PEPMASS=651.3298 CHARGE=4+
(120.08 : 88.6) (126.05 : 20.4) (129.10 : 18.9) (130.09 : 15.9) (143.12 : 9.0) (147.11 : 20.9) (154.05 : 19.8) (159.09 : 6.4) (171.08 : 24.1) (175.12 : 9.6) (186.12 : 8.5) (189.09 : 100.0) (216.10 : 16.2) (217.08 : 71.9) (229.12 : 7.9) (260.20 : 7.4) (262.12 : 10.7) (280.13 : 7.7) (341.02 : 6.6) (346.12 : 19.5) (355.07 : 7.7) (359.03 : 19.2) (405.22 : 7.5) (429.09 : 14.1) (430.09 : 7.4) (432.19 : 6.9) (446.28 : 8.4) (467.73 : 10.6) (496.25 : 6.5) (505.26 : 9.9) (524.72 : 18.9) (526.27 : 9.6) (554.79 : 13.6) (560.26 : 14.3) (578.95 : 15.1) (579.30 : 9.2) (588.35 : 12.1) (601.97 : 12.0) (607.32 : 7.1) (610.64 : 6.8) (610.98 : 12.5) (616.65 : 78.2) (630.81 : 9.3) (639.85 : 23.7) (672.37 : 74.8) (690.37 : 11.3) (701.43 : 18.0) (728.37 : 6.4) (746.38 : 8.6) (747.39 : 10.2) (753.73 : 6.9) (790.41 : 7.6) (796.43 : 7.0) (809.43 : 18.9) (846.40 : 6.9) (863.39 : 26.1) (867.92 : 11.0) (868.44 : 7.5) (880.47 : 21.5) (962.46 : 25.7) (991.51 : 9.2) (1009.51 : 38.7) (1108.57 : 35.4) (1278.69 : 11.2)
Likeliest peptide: SEEFQK(cam)GVFNTGLVEAHPEWLK
How sure: 65%
Lower-ranked matches: anything else (confidence 35%)
Measured neutral mass: 2601.290 Da
Marked peaks:
(120.08 : 88.6)(imm F) (126.05 : 20.4)(none) (129.10 : 18.9)(y1-H2O) (130.09 : 15.9)(y1-NH3) (143.12 : 9.0)(none) (147.11 : 20.9)(y1) (154.05 : 19.8)(none) (159.09 : 6.4)(imm W) (171.08 : 24.1)(none) (175.12 : 9.6)(none) (186.12 : 8.5)(none) (189.09 : 100.0)(a2) (216.10 : 16.2)(int NT) (217.08 : 71.9)(b2) (229.12 : 7.9)(int VE) (260.20 : 7.4)(y2) (262.12 : 10.7)(int FN) (280.13 : 7.7)(none) (341.02 : 6.6)(none) (346.12 : 19.5)(b3) (355.07 : 7.7)(none) (359.03 : 19.2)(none) (405.22 : 7.5)(y6(2+)) (429.09 : 14.1)(none) (430.09 : 7.4)(none) (432.19 : 6.9)(none) (446.28 : 8.4)(y3) (467.73 : 10.6)(none) (496.25 : 6.5)(y8-H2O(2+)) (505.26 : 9.9)(y8(2+)) (524.72 : 18.9)(none) (526.27 : 9.6)(int PEWL) (554.79 : 13.6)(y9(2+)) (560.26 : 14.3)(none) (578.95 : 15.1)(none) (579.30 : 9.2)(none) (588.35 : 12.1)(none) (601.97 : 12.0)(none) (607.32 : 7.1)(none) (610.64 : 6.8)(none) (610.98 : 12.5)(none) (616.65 : 78.2)(none) (630.81 : 9.3)(none) (639.85 : 23.7)(y11(2+)) (672.37 : 74.8)(y5) (690.37 : 11.3)(y12(2+)) (701.43 : 18.0)(none) (728.37 : 6.4)(none) (746.38 : 8.6)(none) (747.39 : 10.2)(y13(2+)) (753.73 : 6.9)(none) (790.41 : 7.6)(none) (796.43 : 7.0)(none) (809.43 : 18.9)(y6) (846.40 : 6.9)(none) (863.39 : 26.1)(b7) (867.92 : 11.0)(none) (868.44 : 7.5)(none) (880.47 : 21.5)(y7) (962.46 : 25.7)(b8) (991.51 : 9.2)(y17(2+)) (1009.51 : 38.7)(y8) (1108.57 : 35.4)(y9) (1278.69 : 11.2)(y11)

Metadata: The study's record names Legionella pneumophila subsp. pneumophila and Legionella pneumophila subsp. pneumophila str. Philadelphia 1. Endogenous methylcrotonyl-CoA carboxylase from Legionella pneumophila was purified by affinity chromatography and resolved by SDS-PAGE. Excised gel bands were analysed by mass spectrometry to confirm the protein components identified in the cryo-EM structure. Experimental condition: strain: Philadelphia 1 (ATCC 33152); extract: StrepXT affinity purification, SDS-PAGE gel band. The peptides come from proteins digested with trypsin. Mass spectrometer: Orbitrap Exploris 240.